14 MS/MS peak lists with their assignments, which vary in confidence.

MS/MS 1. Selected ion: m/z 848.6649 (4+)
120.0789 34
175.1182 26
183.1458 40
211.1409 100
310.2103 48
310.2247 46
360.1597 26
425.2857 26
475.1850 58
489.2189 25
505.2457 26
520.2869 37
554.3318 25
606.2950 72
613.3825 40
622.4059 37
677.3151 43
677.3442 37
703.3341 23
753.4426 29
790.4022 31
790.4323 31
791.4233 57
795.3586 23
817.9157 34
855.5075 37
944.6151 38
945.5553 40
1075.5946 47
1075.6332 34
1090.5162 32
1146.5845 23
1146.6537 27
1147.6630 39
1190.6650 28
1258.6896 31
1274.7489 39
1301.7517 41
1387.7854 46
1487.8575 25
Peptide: VAHLGC(+57.02)HSDLVTDLDFSPFDDFLLATGSADR
Confidence: 90%
Annotation: 606.2950 [y6+]; 475.1850 [internal PFDD]; 677.3151 [y7+]; 120.0789 [immonium F]; 1090.5162 [b10+]; 790.4022 [y8+]; 360.1597 [internal PFD]; 175.1182 [y1+]; 505.2457 [y5+]; 489.2189 [b9++]; 703.3341 [b13++]

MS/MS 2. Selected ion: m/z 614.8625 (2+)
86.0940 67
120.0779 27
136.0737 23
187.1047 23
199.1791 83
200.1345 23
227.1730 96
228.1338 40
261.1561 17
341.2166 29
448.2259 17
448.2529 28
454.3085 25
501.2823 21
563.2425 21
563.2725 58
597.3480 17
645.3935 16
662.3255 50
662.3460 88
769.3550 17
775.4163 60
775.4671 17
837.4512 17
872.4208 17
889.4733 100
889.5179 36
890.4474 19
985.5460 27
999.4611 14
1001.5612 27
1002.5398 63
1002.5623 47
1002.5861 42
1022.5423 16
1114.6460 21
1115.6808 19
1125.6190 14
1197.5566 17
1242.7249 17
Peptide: LLLNLVDC(+57.02)IR
Confidence: 99%
Annotation: 889.4733 [y7+]; 227.1730 [b2+]; 199.1791 [a2+]; 86.0940 [immonium L/I]; 1002.5398 [y8+]; 775.4163 [y6+]; 662.3255 [y5+]; 228.1338 [internal LN]; 341.2166 [internal LLN]; 454.3085 [b4+]; 448.2259 [y3+]; 872.4208 [y7-NH3+]

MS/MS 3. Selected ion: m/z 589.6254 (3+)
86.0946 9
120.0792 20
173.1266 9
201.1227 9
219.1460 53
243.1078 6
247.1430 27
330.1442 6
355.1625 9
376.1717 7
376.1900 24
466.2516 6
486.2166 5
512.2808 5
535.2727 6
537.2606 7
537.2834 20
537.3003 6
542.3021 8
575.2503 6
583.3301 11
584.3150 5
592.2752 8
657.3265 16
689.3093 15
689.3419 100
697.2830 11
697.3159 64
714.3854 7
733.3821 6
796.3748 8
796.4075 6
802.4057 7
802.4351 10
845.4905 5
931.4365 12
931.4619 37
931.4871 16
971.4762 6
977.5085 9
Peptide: ISNQVDLSNVC(+57.02)AQYR
Confidence: 90%
Annotation: 697.3159 [y5+]; 537.2834 [y4+]; 657.3265 [b6+]; 86.0946 [immonium L/I]; 201.1227 [b2+]; 173.1266 [a2+]; 542.3021 [b5+]; 796.3748 [y6+]; 466.2516 [y3+]; 971.4762 [b9+]; 330.1442 [internal SNQ]

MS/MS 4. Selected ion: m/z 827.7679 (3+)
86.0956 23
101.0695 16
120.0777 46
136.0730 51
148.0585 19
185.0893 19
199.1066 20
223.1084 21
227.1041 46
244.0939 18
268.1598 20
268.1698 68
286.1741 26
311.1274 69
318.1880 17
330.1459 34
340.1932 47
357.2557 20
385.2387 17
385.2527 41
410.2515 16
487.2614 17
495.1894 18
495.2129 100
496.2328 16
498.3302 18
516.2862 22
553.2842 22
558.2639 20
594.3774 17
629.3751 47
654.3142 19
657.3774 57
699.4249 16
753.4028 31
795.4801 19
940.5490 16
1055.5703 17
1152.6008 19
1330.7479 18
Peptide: ATLVLNSLQDFQPELFGLPSYE
Confidence: 90%
Annotation: 495.2129 [y4+]; 311.1274 [y2+]; 268.1698 [b3-H2O+]; 136.0730 [immonium Y]; 286.1741 [b3+]; 86.0956 [immonium L/I]; 148.0585 [y1+]; 498.3302 [b5+]; 385.2387 [b4+]; 1055.5703 [b10+]; 101.0695 [immonium Q]; 940.5490 [b9+]

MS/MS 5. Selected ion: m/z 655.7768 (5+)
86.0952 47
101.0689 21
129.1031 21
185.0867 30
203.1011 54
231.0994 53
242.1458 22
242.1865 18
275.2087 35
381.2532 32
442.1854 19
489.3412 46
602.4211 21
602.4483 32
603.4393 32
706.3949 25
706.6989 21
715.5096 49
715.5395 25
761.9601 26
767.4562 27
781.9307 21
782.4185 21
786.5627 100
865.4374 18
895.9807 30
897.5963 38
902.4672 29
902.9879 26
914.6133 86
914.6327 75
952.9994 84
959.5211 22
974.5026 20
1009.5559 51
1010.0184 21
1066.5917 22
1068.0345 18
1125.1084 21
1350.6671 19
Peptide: TETGALVLHNIGYSAQHLDNLLQALITLKK
Confidence: 60%
Also possible: another sequence or form (40%)
Annotation: 914.6133 [y8+]; 203.1011 [a2+]; 231.0994 [b2+]; 715.5096 [y6+]; 86.0952 [immonium L/I]; 489.3412 [y4+]; 275.2087 [y2+]; 129.1031 [y1-H2O+]; 602.4211 [y5+]; 1068.0345 [b20++]

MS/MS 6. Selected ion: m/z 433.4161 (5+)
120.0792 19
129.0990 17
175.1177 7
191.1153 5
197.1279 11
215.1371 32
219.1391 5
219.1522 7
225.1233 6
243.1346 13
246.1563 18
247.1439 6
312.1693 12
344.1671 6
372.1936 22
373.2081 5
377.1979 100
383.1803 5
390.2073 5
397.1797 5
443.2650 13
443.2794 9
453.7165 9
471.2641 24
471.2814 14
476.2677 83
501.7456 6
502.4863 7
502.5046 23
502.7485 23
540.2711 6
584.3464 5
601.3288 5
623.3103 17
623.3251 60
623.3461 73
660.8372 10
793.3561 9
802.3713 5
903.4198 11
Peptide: GVAFNHEGHLVVTDFNNHR
Confidence: 90%
Annotation: 120.0792 [immonium F]; 903.4198 [y7+]; 175.1177 [y1+]; 540.2711 [y4+]; 344.1671 [y5++]; 501.7456 [y8++]; 802.3713 [y6+]

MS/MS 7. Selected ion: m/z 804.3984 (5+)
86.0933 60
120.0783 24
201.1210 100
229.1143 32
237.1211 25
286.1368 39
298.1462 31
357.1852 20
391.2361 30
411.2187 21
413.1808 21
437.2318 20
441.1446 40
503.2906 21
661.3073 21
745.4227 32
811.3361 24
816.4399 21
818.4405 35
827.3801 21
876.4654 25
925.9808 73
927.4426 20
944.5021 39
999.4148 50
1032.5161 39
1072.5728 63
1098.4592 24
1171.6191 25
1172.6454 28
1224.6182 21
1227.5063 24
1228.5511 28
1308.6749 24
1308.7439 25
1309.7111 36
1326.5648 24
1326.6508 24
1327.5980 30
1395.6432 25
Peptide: DLGMMIHEQGDVIDSIEANVENAEVHVQQANQQLSR
Confidence: 90%
Annotation: 201.1210 [a2+]; 944.5021 [y8+]; 286.1368 [b3+]; 1032.5161 [y18++]; 229.1143 [b2+]; 1171.6191 [y10+]; 1227.5063 [b11+]; 1308.6749 [y11+]; 1326.5648 [b12+]; 816.4399 [y7+]; 503.2906 [y4+]; 661.3073 [b6+]

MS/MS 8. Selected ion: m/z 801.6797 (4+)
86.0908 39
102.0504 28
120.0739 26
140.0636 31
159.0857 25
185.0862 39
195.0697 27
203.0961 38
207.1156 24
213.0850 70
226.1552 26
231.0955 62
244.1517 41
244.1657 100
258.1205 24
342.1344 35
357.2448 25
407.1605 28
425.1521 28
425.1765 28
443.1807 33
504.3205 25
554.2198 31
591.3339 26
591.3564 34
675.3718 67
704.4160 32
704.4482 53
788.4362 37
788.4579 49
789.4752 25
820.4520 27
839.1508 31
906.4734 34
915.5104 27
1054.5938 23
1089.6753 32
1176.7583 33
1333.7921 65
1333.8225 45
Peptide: ETETEVLLLEHDVPHQPFSQAVLSFLPK
Confidence: 60%
Also possible: another sequence or form (40%)
Annotation: 244.1657 [y2+]; 213.0850 [b2-H2O+]; 231.0955 [b2+]; 704.4482 [y6+]; 244.1517 [y4-NH3++]; 342.1344 [b3-H2O+]; 591.3564 [y5+]; 443.1807 [b4-H2O+]; 226.1552 [y2-H2O+]; 357.2448 [y3+]; 504.3205 [y4+]

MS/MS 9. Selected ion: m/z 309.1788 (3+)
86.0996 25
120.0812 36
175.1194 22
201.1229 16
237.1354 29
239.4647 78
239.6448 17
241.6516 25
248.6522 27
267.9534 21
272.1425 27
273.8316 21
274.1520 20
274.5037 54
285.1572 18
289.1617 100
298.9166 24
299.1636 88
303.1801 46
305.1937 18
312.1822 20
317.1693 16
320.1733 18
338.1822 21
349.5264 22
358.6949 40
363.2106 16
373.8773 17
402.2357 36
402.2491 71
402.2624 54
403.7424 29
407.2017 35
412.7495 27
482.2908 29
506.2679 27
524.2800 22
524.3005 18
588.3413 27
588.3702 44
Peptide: TVHSVINR
Confidence: 85%
Also possible: TVHSVLNR (10%)
These differ only by I and L, which have the same mass.
Annotation, taking the likeliest candidate: 289.1617 [y2+]; 402.2491 [y3+]; 303.1801 [prec-H2O+++]; 407.2017 [b4-H2O+]; 403.7424 [y7-H2O++]; 506.2679 [b5-H2O+]; 588.3413 [y5+]; 175.1194 [y1+]; 524.2800 [b5+]; 338.1822 [b3+]; 320.1733 [b3-H2O+]; 201.1229 [b2+]; 363.2106 [y6++]

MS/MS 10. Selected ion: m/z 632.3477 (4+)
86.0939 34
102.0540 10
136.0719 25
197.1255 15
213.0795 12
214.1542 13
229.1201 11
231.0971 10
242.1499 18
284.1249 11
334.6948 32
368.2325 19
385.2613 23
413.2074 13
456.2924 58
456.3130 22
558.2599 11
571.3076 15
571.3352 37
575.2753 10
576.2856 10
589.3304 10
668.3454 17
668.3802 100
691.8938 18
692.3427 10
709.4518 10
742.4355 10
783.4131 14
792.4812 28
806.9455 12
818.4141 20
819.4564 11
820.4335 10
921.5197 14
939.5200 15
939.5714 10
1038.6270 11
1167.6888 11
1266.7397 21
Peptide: QLTSYVGSVRPLVTELDPDAPIR
Confidence: 60%
Also possible: another sequence or form (40%)
Annotation: 668.3802 [y6+]; 456.2924 [y4+]; 571.3352 [y5+]; 334.6948 [y6++]; 385.2613 [y3+]; 818.4141 [b8-H2O+]; 368.2325 [y3-NH3+]; 242.1499 [b2+]; 691.8938 [b13-H2O++]; 783.4131 [y7+]; 214.1542 [a2+]; 413.2074 [b4-NH3+]; 806.9455 [b15-H2O++]; 229.1201 [internal LD]; 742.4355 [b14-H2O++]

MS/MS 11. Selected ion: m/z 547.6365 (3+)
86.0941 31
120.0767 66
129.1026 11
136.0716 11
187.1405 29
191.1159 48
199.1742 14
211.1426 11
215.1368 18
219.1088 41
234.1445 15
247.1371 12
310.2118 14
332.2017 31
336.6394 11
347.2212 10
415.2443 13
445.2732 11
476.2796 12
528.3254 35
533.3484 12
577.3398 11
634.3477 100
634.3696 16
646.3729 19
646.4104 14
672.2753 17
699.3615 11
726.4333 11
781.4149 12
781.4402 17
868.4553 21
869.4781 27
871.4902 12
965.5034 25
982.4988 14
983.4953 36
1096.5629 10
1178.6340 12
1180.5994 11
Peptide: AFIITINSFGTELSK
Confidence: 95%
Annotation: 634.3477 [y6+]; 191.1159 [a2+]; 219.1088 [b2+]; 528.3254 [b5-H2O+]; 86.0941 [immonium L/I]; 332.2017 [b3+]; 868.4553 [y8+]; 234.1445 [y2+]; 982.4988 [y9+]; 781.4149 [y7+]; 476.2796 [y4+]; 1178.6340 [y11-H2O+]; 129.1026 [y1-H2O+]; 445.2732 [b4+]

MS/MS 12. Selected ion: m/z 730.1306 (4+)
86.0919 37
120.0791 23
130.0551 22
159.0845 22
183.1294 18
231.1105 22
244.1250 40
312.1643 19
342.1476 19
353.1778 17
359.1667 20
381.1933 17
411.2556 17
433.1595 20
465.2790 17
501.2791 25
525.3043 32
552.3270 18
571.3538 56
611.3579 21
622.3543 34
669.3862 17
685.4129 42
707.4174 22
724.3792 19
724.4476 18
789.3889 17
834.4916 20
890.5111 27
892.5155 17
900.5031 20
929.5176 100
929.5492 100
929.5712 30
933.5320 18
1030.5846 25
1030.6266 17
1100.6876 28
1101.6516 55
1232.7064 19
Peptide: SGVISDTELQQALSNGTWTPFNPVTVR
Confidence: 60%
Also possible: another sequence or form (40%)
Annotation: 929.5176 [y8+]; 571.3538 [y5+]; 244.1250 [b3+]; 1030.5846 [y9+]; 120.0791 [immonium F]; 433.1595 [internal SDTE]

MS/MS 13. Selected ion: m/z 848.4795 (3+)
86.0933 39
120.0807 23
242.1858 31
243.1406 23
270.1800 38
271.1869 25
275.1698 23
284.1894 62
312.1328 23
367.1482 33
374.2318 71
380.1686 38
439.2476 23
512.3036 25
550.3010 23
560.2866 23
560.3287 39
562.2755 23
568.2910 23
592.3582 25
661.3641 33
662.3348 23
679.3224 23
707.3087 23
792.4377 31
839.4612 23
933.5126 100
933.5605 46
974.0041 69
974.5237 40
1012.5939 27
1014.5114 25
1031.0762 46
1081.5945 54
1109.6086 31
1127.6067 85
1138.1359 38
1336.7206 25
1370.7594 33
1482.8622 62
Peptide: VGILTLSDYVLELGHPYLWVQK
Confidence: 90%
Annotation: 933.5126 [y7+]; 1127.6067 [y9+]; 974.0041 [y16++]; 560.3287 [y4+]; 270.1800 [b3+]; 242.1858 [a3+]; 560.2866 [internal PYLW]; 275.1698 [y2+]

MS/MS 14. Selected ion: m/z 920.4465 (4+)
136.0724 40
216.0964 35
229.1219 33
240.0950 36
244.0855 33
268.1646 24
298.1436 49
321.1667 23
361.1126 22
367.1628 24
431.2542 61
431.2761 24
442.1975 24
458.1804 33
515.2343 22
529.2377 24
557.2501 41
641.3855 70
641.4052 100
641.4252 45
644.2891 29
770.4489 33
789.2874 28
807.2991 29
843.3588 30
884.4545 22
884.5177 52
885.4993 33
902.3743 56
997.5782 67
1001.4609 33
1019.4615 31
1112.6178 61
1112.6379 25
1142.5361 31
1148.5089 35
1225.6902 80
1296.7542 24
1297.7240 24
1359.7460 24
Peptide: AEC(+57.02)TEESIVEQTYAPAEC(+57.02)VSQAIDINEPIGNLK
Confidence: 60%
Also possible: another sequence or form (40%)
Annotation: 641.4052 [y6+]; 1225.6902 [y11+]; 997.5782 [y9+]; 298.1436 [internal PAE]; 770.4489 [y7+]; 789.2874 [b7-H2O+]

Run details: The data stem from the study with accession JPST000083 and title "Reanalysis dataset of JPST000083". Species sampled: Homo sapiens. Deep proteome profiling of a human induced pluripotent stem cell line by single-shot LC-MS/MS on a two-meter monolithic silica C18 capillary column without prefractionation. there are no experimental groups. Peptides were generated by digestion with trypsin. The data come from TripleTOF 5600.